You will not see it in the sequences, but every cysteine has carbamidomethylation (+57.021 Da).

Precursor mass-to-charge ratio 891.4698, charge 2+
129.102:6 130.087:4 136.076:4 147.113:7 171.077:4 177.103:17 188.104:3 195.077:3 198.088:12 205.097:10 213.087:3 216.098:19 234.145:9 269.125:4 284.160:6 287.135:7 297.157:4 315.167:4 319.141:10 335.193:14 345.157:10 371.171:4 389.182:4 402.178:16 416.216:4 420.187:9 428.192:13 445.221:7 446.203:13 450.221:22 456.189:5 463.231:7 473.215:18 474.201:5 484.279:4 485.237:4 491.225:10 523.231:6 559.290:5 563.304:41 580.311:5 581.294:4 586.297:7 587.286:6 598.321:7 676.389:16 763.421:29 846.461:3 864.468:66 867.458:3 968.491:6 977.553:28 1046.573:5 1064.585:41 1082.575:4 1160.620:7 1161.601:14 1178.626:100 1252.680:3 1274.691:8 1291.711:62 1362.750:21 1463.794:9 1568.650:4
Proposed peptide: GFNTAINSLTSILDTSK (50%) or GFNTAINSITSILDTSK (50%)
Measured neutral mass: 1780.925 Da
Interpreted peaks under the best match:
m/z 147.113: y1
m/z 234.145: y2
m/z 335.193: y3
m/z 450.221: y4
m/z 563.304: y5
m/z 676.389: y6
m/z 763.421: y7
m/z 864.468: y8
m/z 977.553: y9
m/z 1064.585: y10
m/z 1178.626: y11
m/z 1291.711: y12
m/z 1362.750: y13
m/z 1463.794: y14
m/z 205.097: b2
m/z 319.141: b3
m/z 420.187: b4
m/z 491.225: b5
m/z 129.102: y1-H2O
m/z 130.087: y1-NH3
m/z 846.461: y8-H2O
m/z 1046.573: y10-H2O
m/z 1160.620: y11-H2O
m/z 1161.601: y11-NH3
m/z 1274.691: y12-NH3
m/z 402.178: b4-H2O
m/z 473.215: b5-H2O
m/z 474.201: b5-NH3
m/z 586.297: b6-H2O
m/z 587.286: b6-NH3
m/z 177.103: a2
m/z 463.231: a5
m/z 188.104: int(NT-CO)
m/z 198.088: int(NT-H2O)
m/z 216.098: int(NT)
m/z 269.125: int(NTA-H2O)
m/z 287.135: int(NTA)
m/z 297.157: int(INS-H2O)
m/z 315.167: int(INS)
m/z 416.216: int(NSLT)

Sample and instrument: Sample conditions: organism: Treponema phagedenis; material: cell pellet. The protein sample was treated with trypsin for digestion. Instrument of acquisition: Q Exactive.